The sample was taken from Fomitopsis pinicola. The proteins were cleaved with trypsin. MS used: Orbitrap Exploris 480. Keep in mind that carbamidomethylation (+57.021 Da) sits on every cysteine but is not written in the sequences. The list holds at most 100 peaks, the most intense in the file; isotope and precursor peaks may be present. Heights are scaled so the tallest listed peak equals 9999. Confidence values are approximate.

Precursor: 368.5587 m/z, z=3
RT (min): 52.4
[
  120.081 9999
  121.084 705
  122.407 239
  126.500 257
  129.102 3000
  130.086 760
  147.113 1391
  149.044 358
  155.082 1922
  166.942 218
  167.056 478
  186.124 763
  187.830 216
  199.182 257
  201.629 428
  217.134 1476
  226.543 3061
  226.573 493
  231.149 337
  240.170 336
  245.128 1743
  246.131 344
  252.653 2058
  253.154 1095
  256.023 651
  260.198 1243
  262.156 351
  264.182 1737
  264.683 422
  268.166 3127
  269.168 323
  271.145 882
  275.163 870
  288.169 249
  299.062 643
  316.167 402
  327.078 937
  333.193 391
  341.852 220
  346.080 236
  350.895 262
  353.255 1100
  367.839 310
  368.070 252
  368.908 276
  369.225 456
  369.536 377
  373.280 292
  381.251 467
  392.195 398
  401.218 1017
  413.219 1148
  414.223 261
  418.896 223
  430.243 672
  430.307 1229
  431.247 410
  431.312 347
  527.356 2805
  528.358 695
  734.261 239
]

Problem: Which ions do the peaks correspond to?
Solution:
120.081 imm F
121.084 imm F iso1
129.102 y1-H2O
130.086 y1-NH3
147.113 y1
155.082 internal PG
186.124 b2
217.134 internal PF-CO
245.128 internal PF
246.131 internal PF iso1
260.198 y2
264.182 y5^2
264.683 y5^2 iso1
268.166 internal PGL
269.168 internal PGL iso1
373.280 y3
381.251 internal PGLI
392.195 internal PFF
413.219 b4-NH3
414.223 b4-NH3 iso1
430.243 b4
430.307 y4
431.247 b4 iso1
431.312 y4 iso1
527.356 y5
528.358 y5 iso1

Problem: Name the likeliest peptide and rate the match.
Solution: GKPFFPGLIK (0.99)

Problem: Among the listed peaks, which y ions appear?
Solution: y1, y2, y3, y4 and y5.

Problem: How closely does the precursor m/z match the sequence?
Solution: m/z (calc) = 368.5586; error = +0.3 ppm.